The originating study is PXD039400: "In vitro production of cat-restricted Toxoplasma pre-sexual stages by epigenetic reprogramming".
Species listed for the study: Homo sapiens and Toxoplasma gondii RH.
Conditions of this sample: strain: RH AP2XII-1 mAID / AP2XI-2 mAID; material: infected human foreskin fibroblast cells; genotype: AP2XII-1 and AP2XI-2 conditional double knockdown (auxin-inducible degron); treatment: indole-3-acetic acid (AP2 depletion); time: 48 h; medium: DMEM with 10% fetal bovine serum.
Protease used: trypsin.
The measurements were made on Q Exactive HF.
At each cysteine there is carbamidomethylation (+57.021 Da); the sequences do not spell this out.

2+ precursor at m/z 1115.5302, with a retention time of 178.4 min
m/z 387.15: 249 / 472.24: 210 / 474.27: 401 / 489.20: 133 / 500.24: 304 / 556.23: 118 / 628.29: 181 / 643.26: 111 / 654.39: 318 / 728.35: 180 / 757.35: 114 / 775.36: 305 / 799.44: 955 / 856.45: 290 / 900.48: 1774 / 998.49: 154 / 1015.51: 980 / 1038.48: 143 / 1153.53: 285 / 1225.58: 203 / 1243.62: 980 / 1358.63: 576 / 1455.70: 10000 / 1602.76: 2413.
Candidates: {"AAEDLQFPDEVDTPLDVEAR": "99%"}
Mods: none | Formula: C96H148N24O37 | Explained intensity: 93% | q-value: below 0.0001 | Precursor neutral mass: 2229.046 Da | Residues the ladder does not order: A1-D4, E10-V11, P14-D16, V17-R20
Ion assignments: {"b4": 387.15, "a5": 472.24, "y4": 474.27, "internal-FPDE": 489.20, "b5": 500.24, "b6": 628.29, "y13(2+)": 728.35, "b7-H2O": 757.35, "b7": 775.36, "y7": 799.44, "y8": 900.48, "y9-NH3": 998.49, "y9": 1015.51, "y11": 1243.62, "y12": 1358.63, "y13": 1455.70, "y14": 1602.76}